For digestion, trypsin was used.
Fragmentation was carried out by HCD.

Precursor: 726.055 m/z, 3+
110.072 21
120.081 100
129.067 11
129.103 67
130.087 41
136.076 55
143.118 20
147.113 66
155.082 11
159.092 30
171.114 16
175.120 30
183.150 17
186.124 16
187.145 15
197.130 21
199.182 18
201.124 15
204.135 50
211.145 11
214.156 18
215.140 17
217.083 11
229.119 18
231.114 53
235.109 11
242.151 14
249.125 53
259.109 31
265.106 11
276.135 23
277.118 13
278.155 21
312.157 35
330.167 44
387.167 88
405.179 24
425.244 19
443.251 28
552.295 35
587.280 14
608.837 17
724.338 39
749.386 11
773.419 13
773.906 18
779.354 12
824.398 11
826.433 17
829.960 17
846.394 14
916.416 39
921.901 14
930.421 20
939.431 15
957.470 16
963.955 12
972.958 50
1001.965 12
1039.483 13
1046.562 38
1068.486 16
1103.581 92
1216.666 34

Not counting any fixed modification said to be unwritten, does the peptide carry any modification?
No modification to report.

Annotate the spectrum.
y1 +K = 147.113; y2 +M = 278.155; y6 = 749.386; y9 +PSL = 1046.562; y10 +G = 1103.581; y10++ = 552.295; y11 +I = 1216.666; y11++ = 608.837; y14++ +DTL = 773.419; y15++ +I = 829.960; b2 +EF = 277.118; b3 +Q = 405.179; y1-H2O = 129.103; y1-NH3 = 130.087; b2-H2O = 259.109; b3-H2O = 387.167; a2 = 249.125; internal-IDT-H2O = 312.157; internal-IDT = 330.167; internal-IIDT = 443.251; imm(F) = 120.081

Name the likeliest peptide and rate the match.
EFQIIDTLIGPSLKDEVMK (firm)

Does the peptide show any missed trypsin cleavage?
1, C-terminal to K14.